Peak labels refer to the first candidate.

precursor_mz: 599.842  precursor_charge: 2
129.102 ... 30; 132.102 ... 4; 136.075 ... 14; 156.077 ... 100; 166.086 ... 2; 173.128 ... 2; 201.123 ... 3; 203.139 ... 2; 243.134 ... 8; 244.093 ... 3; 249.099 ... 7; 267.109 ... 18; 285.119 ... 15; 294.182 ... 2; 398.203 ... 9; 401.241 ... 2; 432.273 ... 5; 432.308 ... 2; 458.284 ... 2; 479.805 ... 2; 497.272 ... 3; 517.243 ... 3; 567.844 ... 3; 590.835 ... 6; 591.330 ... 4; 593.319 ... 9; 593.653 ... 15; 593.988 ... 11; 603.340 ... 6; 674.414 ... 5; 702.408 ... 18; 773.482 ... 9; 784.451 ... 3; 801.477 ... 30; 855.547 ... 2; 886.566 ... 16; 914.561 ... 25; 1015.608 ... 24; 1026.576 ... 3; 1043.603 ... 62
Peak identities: 156.077: y1+ +H, 285.119: y2+ +E, 398.203: y3+ +L, 497.272: y4+ +V, 603.340: b4+, 702.408: b5+ +V, 801.477: b6+ +V, 401.241: b6++, 914.561: b7+ +L, 1043.603: b8+ +E, 267.109: y2-H2O+, 784.451: b6-NH3+, 1026.576: b8-NH3+, 674.414: a5+, 773.482: a6+, 886.566: a7+, 1015.608: a8+, 590.835: parent-H2O++, 591.330: parent-NH3++, 243.134: LE internal
Match: RLFWVVLEH
Confidence in the match: 99%
Mods: none; Molecular formula: C59H87N15O12; Intensity explained: 74%; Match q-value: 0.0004; Residues whose order the peaks leave open: R1-W4

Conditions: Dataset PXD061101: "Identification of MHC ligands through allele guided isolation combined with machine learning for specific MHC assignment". This sample is of Homo sapiens origin. Proteolytic digestion was not part of the sample preparation. Acquired on Q Exactive with HCD.